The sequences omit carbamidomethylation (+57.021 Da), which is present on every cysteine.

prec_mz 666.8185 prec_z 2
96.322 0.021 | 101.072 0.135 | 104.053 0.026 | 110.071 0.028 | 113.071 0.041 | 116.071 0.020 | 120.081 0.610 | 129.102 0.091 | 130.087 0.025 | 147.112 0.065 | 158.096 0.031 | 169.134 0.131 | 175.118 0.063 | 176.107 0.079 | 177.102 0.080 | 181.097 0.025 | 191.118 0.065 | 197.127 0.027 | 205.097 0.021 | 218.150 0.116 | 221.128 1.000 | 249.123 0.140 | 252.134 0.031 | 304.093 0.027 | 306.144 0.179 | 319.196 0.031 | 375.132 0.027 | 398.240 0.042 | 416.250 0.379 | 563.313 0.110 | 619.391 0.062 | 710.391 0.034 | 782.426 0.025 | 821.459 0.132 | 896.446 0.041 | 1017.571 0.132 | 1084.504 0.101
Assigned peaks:
147.112 y1
218.150 y2
319.196 y3
416.250 y4
563.313 y5
710.391 y6
896.446 y8
1084.504 y10
249.123 b2
306.144 b3
129.102 y1-H2O
130.087 y1-NH3
398.240 y4-H2O
221.128 a2
177.102 FG-CO internal
205.097 FG internal
304.093 GMD internal
375.132 GMDA internal
104.053 Imm-M
120.081 Imm-F
Match: TFGMDAFFPTAK
Certainty: very strong, 99%
Modified residues: none | Calculated monoisotopic mass: 1331.6220 Da | Share of listed intensity explained: 75% | Backbone bonds with an ion: 9 of 11 | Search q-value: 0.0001 | Neutral mass: 1331.622 Da

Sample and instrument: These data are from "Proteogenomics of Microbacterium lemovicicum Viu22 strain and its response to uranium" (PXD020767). Origin (species): Microbacterium sp. LEw-1055. Sample conditions: strain: Viu22. Proteolysis: trypsin. The data come from Q Exactive HF.